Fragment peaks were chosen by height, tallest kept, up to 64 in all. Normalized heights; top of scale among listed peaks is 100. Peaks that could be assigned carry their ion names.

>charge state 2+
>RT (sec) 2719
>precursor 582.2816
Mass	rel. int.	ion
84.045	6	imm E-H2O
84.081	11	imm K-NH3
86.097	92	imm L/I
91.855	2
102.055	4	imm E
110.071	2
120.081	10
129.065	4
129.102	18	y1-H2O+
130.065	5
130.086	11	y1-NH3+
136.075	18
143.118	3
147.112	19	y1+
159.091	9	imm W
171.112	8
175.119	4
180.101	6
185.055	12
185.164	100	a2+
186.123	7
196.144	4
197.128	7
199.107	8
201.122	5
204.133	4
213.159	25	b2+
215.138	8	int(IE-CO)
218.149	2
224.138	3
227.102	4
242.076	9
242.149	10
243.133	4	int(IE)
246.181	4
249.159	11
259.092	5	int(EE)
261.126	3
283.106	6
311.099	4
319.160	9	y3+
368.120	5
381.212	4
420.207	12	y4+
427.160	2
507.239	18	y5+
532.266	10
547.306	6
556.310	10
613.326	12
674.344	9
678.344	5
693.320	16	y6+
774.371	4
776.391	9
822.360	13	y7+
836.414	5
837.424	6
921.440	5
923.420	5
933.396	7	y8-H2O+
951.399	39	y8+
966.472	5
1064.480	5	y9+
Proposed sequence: VIEEWSTGDK
Reliability: confident, 99%
Modified residues: none; Formula: C51H78N12O19; Monoisotopic mass: 1162.5506 Da; Protein match: Vacuolar import and degradation protein 27 (VID27, P40157); Residues: 504-513; Protein's organism: Saccharomyces cerevisiae; Neutral mass: 1162.549 Da

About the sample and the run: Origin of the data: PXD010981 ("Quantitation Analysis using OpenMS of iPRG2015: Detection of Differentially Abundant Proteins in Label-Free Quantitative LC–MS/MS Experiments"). The analysed material came from Saccharomyces cerevisiae. Sample conditions: strain: S288c (ATCC 204508); material: tryptic digest of whole cells with spiked-in protein digests; spike-in mixture: sample 1. Protease: trypsin. Measured on Q Exactive (HCD).